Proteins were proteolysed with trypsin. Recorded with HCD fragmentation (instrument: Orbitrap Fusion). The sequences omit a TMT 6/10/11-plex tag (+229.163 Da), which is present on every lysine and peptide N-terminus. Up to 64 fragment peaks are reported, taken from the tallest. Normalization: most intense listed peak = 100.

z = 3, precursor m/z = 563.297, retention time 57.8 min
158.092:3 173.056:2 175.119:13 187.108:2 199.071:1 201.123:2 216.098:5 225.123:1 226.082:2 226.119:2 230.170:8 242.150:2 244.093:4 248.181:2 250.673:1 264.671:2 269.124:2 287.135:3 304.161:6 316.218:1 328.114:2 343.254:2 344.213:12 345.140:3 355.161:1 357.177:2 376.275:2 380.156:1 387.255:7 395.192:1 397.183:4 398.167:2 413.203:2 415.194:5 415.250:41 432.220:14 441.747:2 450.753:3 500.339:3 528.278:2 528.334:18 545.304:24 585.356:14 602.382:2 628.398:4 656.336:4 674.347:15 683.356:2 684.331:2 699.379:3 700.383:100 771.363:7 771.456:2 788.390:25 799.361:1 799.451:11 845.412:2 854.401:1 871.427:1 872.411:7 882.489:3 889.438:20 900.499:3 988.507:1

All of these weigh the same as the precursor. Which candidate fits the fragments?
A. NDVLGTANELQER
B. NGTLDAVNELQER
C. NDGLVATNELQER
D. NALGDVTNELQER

Which one? D, NALGDVTNELQER.

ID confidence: 0.99
Fragment annotation:
y1-NH3	158.092
int. GD	173.056
y1	175.119
int. VT	201.123
int. TN	216.098
int. NE-H2O	226.082
whole tag	230.170
int. LQ	242.150
int. NE	244.093
y2-NH3	287.135
y2	304.161
a1	316.218
b1	344.213
int. TNE	345.140
int. NEL	357.177
a2	387.255
y3-NH3	415.194
b2	415.250
y3	432.220
a3	500.339
y4-NH3	528.278
b3	528.334
y4	545.304
b4	585.356
y5-H2O	656.336
y5	674.347
b5-NH3	683.356
b5	700.383
y6-NH3	771.363
a6	771.456
y6	788.390
b6	799.451
y7-H2O	871.427
y7-NH3	872.411
b7-H2O	882.489
y7	889.438
b7	900.499
y8	988.507